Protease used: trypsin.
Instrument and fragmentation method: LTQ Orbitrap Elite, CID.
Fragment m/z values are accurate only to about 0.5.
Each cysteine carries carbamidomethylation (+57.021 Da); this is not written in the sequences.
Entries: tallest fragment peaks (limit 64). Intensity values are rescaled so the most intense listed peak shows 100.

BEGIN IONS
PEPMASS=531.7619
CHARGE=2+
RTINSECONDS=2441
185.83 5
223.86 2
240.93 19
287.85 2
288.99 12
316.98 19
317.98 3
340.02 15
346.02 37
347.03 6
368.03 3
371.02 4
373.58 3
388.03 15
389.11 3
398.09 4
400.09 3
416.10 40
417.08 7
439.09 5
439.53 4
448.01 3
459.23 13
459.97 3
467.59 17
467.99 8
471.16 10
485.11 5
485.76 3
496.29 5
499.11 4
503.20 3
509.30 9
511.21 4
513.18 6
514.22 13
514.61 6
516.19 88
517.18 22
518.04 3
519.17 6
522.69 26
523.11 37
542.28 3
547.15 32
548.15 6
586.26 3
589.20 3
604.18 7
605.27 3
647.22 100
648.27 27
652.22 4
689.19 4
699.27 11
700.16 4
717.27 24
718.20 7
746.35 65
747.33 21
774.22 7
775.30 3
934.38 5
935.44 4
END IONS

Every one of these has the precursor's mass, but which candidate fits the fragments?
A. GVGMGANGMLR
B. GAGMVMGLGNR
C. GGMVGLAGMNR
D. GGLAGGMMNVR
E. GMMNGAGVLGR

The answer is B. Number of matched b and y ions: 4 for A, 18 for B, 6 for C, 3 for D and 2 for E.

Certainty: 0.99
Labelled peaks: [(288.99, "y2"), (346.02, "y3"), (459.23, "y4"), (516.19, "y5"), (647.22, "y6"), (746.35, "y7"), (373.58, "y7++"), (439.09, "y8++"), (934.38, "y9"), (467.59, "y9++"), (503.20, "y10++"), (316.98, "b4"), (416.10, "b5"), (547.15, "b6"), (604.18, "b7"), (717.27, "b8"), (774.22, "b9"), (398.09, "b5-H2O"), (699.27, "b8-H2O"), (519.17, "a6"), (523.11, "prec-H2O++"), (417.08, "b5 iso1"), (517.18, "y5 iso1"), (548.15, "b6 iso1"), (605.27, "b7 iso1"), (648.27, "y6 iso1"), (700.16, "b8-H2O iso1"), (718.20, "b8 iso1"), (747.33, "y7 iso1"), (775.30, "b9 iso1"), (935.44, "y9 iso1")]